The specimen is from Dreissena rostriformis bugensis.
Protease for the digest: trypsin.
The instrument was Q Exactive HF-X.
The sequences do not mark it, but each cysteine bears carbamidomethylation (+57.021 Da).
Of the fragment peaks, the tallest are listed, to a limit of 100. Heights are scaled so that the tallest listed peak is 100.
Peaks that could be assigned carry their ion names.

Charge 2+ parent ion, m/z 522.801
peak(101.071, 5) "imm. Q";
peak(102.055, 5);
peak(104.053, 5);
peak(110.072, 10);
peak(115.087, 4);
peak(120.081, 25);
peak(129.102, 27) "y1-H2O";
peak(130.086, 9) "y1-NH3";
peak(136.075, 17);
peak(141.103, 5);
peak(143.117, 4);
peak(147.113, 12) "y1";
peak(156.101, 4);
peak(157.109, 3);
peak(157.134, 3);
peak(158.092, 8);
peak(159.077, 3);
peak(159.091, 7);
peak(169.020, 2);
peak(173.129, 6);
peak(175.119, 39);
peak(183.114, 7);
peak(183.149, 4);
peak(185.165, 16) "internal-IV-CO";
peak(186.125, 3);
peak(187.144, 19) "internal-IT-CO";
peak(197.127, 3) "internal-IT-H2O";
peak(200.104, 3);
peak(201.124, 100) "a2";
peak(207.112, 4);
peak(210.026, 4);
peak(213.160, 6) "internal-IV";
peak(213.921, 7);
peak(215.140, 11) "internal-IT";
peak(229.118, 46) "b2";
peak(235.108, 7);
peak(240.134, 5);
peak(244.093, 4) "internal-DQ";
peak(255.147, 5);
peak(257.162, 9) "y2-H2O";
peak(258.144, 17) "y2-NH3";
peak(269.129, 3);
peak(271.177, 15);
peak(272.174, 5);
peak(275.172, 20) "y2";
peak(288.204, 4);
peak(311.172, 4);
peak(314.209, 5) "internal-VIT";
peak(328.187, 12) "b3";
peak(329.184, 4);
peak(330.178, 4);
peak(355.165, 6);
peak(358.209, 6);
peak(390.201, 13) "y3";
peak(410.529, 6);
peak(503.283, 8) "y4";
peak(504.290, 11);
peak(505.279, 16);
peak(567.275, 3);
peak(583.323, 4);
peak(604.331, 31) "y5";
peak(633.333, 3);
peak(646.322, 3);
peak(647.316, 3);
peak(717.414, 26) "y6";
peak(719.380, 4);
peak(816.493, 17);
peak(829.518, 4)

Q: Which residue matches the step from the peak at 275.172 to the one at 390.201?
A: Subtraction gives 115.029, which matches the residue mass of aspartate (D) (115.027).

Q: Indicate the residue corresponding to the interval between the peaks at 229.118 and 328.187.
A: The match is valine (V): gap 99.069, residue mass 99.068.

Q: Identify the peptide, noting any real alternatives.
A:
* DIVITLDQK (confident, 99%)